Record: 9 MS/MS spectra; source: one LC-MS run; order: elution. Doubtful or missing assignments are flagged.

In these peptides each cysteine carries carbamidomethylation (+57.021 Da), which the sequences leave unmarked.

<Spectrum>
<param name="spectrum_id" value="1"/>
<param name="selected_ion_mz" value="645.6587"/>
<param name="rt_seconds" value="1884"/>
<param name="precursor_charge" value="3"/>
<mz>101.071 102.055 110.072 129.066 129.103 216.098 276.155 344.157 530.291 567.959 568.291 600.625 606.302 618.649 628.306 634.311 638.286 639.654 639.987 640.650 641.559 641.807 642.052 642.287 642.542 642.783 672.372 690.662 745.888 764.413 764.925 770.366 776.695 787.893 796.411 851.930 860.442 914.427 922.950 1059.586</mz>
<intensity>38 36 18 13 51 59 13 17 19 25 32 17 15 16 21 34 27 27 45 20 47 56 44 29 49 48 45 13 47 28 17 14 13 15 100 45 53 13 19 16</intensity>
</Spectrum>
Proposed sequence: TNQTM(ox)GNIGEKAQAAKEK - fairly confident
Molecular formula: C78H135N25O30S; Precursor mass error: +0.8 ppm
Identified fragments:
ion	m/z
Q immonium	101.071
E immonium	102.055
y1-18	129.103
b2	216.098
y2	276.155
b3	344.157
y10(2+)	530.291
prec-18(3+)	639.654
prec-17(3+)	639.987
y13(2+)	672.372
y14(2+)	745.888
y15-64(2+)	764.413
y15-17(2+)	787.893
y15(2+)	796.411
y16-17(2+)	851.930
y16(2+)	860.442
y10	1059.586

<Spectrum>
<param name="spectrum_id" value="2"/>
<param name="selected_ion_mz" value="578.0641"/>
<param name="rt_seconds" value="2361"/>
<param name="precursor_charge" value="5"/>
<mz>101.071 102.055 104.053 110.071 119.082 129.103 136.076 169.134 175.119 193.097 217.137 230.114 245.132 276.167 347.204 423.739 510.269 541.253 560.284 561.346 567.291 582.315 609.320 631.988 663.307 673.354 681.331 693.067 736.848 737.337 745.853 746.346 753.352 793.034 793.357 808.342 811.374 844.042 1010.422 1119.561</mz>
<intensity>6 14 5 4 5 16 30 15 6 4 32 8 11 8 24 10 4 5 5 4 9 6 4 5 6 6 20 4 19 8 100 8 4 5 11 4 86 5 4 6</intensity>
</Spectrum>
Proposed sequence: TQKPSTEENKQGDTMSHSFGEGYATR - fairly confident
Molecular formula: C119H184N36O46S; Precursor mass error: -1.6 ppm
Identified fragments:
ion	m/z
Q immonium	101.071
E immonium	102.055
M immonium	104.053
H immonium	110.071
Y immonium	136.076
y1	175.119
b2	230.114
y2	276.167
y3	347.204
y4	510.269
y5	567.291
y7	753.352
y15(2+)	808.342

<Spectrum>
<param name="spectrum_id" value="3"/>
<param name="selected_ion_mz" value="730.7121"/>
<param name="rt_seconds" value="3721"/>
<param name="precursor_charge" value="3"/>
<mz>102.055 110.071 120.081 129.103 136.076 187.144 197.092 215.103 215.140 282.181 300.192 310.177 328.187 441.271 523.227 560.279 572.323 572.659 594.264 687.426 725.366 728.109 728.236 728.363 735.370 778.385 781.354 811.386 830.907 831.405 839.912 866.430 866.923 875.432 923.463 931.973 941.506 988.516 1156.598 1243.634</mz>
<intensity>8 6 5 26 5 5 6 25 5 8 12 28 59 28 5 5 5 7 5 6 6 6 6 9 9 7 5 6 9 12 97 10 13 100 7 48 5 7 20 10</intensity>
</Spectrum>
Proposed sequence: (ac)-ATLIAPSNHSPQEDAEALRK - fairly confident
Molecular formula: C93H152N28O33; Precursor mass error: +3.1 ppm
Identified fragments:
ion	m/z
E immonium	102.055
H immonium	110.071
y1-18	129.103
int. TL-28	187.144
b2-18	197.092
b2	215.103
int. TL	215.140
int. IAP	282.181
a3	300.192
b3-18	310.177
b3	328.187
b4	441.271
int. PSNHS	523.227
y15-18(2+)	830.907
y15-17(2+)	831.405
y15(2+)	839.912
y16-18(2+)	866.430
y16-17(2+)	866.923
y16(2+)	875.432
y17-17(2+)	923.463
y17(2+)	931.973
y18(2+)	988.516
y10	1156.598
y11	1243.634

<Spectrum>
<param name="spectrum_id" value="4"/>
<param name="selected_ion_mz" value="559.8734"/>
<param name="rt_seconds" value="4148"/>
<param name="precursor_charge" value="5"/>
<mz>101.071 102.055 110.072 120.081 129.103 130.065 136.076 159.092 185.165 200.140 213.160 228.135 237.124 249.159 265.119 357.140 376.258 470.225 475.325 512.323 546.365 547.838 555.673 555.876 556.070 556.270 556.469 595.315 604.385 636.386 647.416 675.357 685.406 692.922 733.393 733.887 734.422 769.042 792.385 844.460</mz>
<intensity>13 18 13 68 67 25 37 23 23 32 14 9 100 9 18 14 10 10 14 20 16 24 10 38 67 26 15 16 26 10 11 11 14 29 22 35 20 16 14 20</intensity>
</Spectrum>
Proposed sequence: TYNIFDHDPDFKNPNGWSTAVTKK - tentative
Identified fragments:
ion	m/z
H immonium	110.072
F immonium	120.081
y1-18	129.103
Y immonium	136.076
W immonium	159.092
a2	237.124
b2	265.119
y3	376.258
y4	475.325
y5	546.365
prec-18(5+)	556.270
prec-17(5+)	556.469
y6	647.416

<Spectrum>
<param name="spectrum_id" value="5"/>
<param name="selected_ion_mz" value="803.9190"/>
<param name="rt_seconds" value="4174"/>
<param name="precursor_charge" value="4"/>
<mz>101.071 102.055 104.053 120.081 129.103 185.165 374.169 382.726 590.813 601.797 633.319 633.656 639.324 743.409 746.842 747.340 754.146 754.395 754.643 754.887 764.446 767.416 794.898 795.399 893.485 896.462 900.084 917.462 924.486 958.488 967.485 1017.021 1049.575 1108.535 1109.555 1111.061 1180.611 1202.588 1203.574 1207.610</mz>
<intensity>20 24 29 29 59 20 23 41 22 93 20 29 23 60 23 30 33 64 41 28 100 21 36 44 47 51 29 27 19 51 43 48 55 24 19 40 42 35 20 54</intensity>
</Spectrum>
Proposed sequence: GAAPGHANTLGRPGVNFGGTTVMGVEPLHELR - tentative
Identified fragments:
ion	m/z
a2	101.071
E immonium	102.055
M immonium	104.053
F immonium	120.081
y6(2+)	382.726
y10(2+)	590.813
y29(4+)	754.146
y29(4+) isotope	754.395
y29(4+) 2nd isotope	754.643
y29(4+) 3rd isotope	754.887
y6	764.446
y7	893.485
b21-18(2+)	958.488
b21(2+)	967.485
b22(2+)	1017.021
y9	1049.575
b24(2+)	1111.061
y10	1180.611

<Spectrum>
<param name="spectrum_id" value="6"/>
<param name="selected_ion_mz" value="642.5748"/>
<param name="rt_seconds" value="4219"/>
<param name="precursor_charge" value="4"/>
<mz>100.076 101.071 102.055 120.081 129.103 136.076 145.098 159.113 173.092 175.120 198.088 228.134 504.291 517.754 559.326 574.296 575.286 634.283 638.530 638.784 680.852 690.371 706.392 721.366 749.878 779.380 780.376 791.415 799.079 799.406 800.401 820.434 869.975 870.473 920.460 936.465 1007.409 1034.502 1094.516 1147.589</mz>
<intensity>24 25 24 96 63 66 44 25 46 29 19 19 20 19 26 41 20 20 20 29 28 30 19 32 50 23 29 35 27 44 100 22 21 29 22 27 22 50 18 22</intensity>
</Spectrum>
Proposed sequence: ATYTLRDDGTINVLNETWSGGKR - confident
Molecular formula: C110H175N33O38; Precursor mass error: -2.9 ppm
Identified fragments:
ion	m/z
E immonium	102.055
Y immonium	136.076
a2	145.098
b2	173.092
y1	175.120
y5	504.291
y9(2+)	517.754
y10(2+)	574.296
y12(2+)	680.852
y6	690.371
b6	706.392
y7	791.415
y21(3+)	799.079
y8	920.460
y9	1034.502
b10	1094.516
y10	1147.589

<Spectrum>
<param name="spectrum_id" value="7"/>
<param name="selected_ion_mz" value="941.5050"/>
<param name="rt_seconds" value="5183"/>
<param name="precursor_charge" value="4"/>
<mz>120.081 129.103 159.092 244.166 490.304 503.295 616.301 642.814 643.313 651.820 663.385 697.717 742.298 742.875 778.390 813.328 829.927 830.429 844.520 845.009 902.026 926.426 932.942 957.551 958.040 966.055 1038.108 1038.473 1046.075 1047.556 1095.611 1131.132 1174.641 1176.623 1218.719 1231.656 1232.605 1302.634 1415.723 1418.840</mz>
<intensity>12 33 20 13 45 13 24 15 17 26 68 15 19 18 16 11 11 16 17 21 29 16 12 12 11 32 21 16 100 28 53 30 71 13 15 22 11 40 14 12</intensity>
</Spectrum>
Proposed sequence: KFTLPENANTDAISAVCQDGVLTVTVNKLPPPQPK - fairly confident
Molecular formula: C166H272N44O53S; Precursor mass error: +6.6 ppm
Identified fragments:
ion	m/z
F immonium	120.081
y1-18	129.103
y2	244.166
b4	490.304
b11(2+)	616.301
b12-18(2+)	642.814
b12-17(2+)	643.313
b12(2+)	651.820
y6	663.385
y19(3+)	697.717
b14-18(2+)	742.875
b15-18(2+)	778.390
y16(2+)	844.520
y17(2+)	902.026
y18-17(2+)	957.551
y18(2+)	966.055
y19(2+)	1046.075
y20(2+)	1095.611
y21(2+)	1131.132
y22(2+)	1174.641
y11	1218.719
b12	1302.634
b13	1415.723
y13	1418.840

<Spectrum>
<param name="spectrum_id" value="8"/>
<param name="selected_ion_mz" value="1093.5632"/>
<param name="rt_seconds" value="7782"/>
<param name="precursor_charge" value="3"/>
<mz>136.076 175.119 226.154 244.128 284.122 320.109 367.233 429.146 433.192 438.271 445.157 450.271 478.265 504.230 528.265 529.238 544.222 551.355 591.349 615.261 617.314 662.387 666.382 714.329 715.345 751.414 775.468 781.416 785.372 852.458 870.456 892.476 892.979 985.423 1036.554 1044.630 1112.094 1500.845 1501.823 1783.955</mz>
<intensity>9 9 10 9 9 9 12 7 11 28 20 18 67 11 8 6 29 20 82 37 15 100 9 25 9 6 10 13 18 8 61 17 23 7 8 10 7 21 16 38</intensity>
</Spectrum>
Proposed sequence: (ac)-SGEEVAVAAEAPAASIPGEPMDIMTALQLVLR - fairly confident
Molecular formula: C142H236N36O48S2; Precursor mass error: +3.2 ppm
Identified fragments:
ion	m/z
y1	175.119
int. PGE	284.122
b4	445.157
b5	544.222
b6	615.261
b7	714.329
b8	785.372
y16(2+)	892.476
y16(2+) isotope	892.979
y9	1044.630
y21(2+)	1112.094
y13	1500.845
y16	1783.955

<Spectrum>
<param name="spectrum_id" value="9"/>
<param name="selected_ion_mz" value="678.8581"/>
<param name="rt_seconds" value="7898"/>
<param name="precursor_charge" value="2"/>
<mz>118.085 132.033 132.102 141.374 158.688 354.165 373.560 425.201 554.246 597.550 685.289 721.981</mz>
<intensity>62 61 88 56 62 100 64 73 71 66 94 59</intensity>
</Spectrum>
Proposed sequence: (pyro)-QELAEMILQSVL - fairly confident
Molecular formula: C60H101N13O20S; Precursor mass error: +0.7 ppm
Identified fragments:
ion	m/z
y1	132.102
b3	354.165
b4	425.201
b5	554.246
b6	685.289

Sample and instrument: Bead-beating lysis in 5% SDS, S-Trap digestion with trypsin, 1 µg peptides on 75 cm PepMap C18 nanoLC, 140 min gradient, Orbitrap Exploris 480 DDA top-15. Recorded for this sample: material: tempeh; extract: SDS lysate, S-Trap tryptic peptides. The proteins underwent trypsin digestion. Instrument and fragmentation method: Orbitrap Exploris 480, HCD.